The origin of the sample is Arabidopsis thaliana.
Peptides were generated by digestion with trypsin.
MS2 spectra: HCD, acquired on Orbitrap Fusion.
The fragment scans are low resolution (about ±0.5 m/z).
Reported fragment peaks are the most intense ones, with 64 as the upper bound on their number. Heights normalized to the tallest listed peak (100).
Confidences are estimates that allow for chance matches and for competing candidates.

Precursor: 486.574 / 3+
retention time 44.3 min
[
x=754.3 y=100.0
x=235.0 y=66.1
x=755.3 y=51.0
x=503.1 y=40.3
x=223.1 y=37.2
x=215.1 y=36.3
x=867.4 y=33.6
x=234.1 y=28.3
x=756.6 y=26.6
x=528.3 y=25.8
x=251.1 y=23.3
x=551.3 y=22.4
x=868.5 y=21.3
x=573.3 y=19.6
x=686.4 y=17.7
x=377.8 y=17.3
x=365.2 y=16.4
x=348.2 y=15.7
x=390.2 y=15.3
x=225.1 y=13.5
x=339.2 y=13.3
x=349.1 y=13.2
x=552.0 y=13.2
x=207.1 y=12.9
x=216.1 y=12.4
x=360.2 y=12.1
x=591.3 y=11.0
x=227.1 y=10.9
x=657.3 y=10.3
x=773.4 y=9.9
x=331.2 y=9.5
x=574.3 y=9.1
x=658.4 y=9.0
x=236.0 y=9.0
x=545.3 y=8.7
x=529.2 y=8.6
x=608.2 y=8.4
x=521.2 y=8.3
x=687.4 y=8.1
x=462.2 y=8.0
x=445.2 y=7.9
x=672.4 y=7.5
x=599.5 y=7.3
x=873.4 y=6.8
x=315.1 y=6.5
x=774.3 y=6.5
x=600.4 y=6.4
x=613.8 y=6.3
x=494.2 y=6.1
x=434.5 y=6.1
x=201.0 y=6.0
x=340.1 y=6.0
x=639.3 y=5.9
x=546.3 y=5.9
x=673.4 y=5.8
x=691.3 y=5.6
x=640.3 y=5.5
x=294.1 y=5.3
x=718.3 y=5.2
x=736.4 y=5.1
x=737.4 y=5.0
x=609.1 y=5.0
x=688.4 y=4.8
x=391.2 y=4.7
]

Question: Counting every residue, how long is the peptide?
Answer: 12 residues.

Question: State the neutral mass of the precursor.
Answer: Using (m/z − 1.00728) × 3, the mass is 1456.700 Da.

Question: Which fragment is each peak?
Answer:
754.3: y6
755.3: y6 isotope
503.1: y8++
215.1: a2
867.4: y7
234.1: y2
528.3: y4
551.3: y9++
868.5: y7 isotope
573.3: b5-H2O
686.4: b6-H2O
377.8: y6++
365.2: y3
348.2: y3-NH3
225.1: b2-H2O
339.2: b3-H2O
591.3: b5
657.3: y5
574.3: b5-H2O isotope
529.2: y4 isotope
608.2: y10++
687.4: b6-H2O isotope
639.3: y5-H2O

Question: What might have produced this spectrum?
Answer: EINPHIPEYMSK - very strong, 99%

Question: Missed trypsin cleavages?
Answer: No.

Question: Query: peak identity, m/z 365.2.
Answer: You are looking at y3 at m/z 365.2, which corresponds to the last 3 residues (MSK), charge 1+.